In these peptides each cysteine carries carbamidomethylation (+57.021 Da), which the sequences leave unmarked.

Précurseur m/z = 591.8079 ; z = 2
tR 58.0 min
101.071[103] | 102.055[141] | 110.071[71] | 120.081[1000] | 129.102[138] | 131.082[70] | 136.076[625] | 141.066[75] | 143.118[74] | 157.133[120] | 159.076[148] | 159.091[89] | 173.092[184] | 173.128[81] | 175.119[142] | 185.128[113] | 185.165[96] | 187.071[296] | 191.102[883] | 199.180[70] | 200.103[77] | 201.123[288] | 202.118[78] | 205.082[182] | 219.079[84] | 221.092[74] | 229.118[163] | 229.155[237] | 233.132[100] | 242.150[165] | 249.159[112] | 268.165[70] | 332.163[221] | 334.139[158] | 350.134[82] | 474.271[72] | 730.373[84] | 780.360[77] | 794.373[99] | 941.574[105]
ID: LAM(ox)IGYEVVTA (leaning, 70%)
Observed mass: 1181.601 Da
Assigned peaks:
102.06,E immonium
136.08,Y immonium
157.13,a2
173.09,y2-H2O
185.13,b2
191.10,y2
268.17,b3-CH4SO
332.16,b3
350.13,int(GYE)
730.37,b7-CH4SO
794.37,b7

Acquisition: The sample material stems from Synechococcus elongatus PCC 7942 = FACHB-805. Conditions of this sample: strain: PCC 7942; material: isolated thylakoid membranes; genotype: wild type; medium: BG11; treatment: growth light (40 µmol photons m-2 s-1); time: 14 days. Peptides were produced with trypsin as the protease. The mass spectrometer was Q Exactive.